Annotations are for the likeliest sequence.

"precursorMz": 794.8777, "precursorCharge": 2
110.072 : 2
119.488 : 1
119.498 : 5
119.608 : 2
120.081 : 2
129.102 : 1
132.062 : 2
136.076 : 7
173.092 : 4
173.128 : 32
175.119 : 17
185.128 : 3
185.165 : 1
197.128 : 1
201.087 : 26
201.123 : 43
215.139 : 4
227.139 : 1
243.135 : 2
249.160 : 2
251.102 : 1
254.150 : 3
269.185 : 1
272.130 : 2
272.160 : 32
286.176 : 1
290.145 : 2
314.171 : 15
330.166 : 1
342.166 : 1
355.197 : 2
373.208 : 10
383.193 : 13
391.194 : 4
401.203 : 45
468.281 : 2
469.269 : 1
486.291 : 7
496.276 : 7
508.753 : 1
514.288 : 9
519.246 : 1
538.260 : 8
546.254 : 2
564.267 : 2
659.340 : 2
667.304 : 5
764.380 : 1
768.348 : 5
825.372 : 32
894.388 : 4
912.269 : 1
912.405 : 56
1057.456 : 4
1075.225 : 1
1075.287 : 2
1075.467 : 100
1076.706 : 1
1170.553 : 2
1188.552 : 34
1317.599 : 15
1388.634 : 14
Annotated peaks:
- y1, 175.119
- y2, 290.145
- y3, 391.194
- y4, 538.260
- y5, 667.304
- y6, 768.348
- y7, 825.372
- y8, 912.405
- y9, 1075.467
- y10, 1188.552
- y11, 1317.599
- y12, 1388.634
- b2, 201.123
- b3, 272.160
- b4, 401.203
- b5, 514.288
- b7, 764.380
- y8-H2O, 894.388
- y9-H2O, 1057.456
- b3-H2O, 254.150
- b4-H2O, 383.193
- b5-H2O, 496.276
- b6-H2O, 659.340
- a2, 173.128
- a4, 373.208
- a5, 486.291
- AE-CO internal, 173.092
- LA internal, 185.128
- AE internal, 201.087
- EI-CO internal, 215.139
- EI internal, 243.135
- YS internal, 251.102
- LAE internal, 314.171
- imm F, 120.081
- imm Y, 136.076
Peptide call: SLAEIYSGTEFTDR [near certain, 99%]
Monoisotopic mass: 1587.7417 Da | Matched intensity: 93% | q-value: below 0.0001 | Protein match: Lipid A biosynthesis acyltransferase (Pden_1273, A1B1I4) | Observed mass: 1587.741 Da | Order not fixed by the main ion series: S1-L2

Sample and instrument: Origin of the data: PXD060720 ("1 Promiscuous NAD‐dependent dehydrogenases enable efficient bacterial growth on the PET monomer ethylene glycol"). Origin (species): Paracoccus denitrificans SD1. Experimental condition: material: cells. Proteolytic enzyme: trypsin. The spectra come from Orbitrap Exploris 480, and fragmentation was by HCD.